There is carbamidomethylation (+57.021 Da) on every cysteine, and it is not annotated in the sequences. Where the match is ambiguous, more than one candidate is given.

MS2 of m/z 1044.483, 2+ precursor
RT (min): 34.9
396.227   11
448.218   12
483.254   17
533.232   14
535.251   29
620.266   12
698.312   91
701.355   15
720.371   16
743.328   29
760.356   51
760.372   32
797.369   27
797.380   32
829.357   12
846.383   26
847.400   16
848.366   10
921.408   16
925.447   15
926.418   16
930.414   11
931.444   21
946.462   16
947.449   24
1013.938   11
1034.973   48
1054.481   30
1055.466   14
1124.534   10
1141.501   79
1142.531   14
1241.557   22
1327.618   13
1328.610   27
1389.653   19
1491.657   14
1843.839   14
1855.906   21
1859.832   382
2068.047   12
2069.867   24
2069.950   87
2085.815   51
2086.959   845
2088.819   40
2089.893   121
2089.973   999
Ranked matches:
  LNPASNYSVSEQVYSTGDR isolated at M+1 (prob. 90%)
PTMs: none
Formula: C88H135N25O34
Calculated monoisotopic mass: 2085.9603 Da
Explained intensity: 53%
Cleavages seen: 12 of 18
Measured neutral mass: 2086.951 Da (M+1 peak)
Residues the ladder does not order: L1-N2, P3-A4, N6-Y7, T16-R19
What each peak is:
2086.959  precursor
1859.832  y17
698.312  y6
1141.501  y10
760.356  b7
1034.973  precursor-H2O(2+)
797.380  y7
1054.481  y9
743.328  b7-NH3
535.251  y5
1328.610  y12 iso1
846.383  y15(2+)
1389.653  b13
483.254  b5
946.462  b9
921.408  y17-H2O(2+)
847.400  b8
925.447  y8
1327.618  y12
448.218  y4
620.266  int(PASNYS)
396.227  b4
930.414  y17(2+)

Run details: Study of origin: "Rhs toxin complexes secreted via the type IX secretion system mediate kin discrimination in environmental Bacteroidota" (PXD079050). Species of origin: Chryseobacterium nematophagum. Sample conditions: material: culture supernatant (secreted proteins); time: overnight culture; extract: TCA precipitation. Peptides were generated by digestion with trypsin. Spectra from timsTOF HT.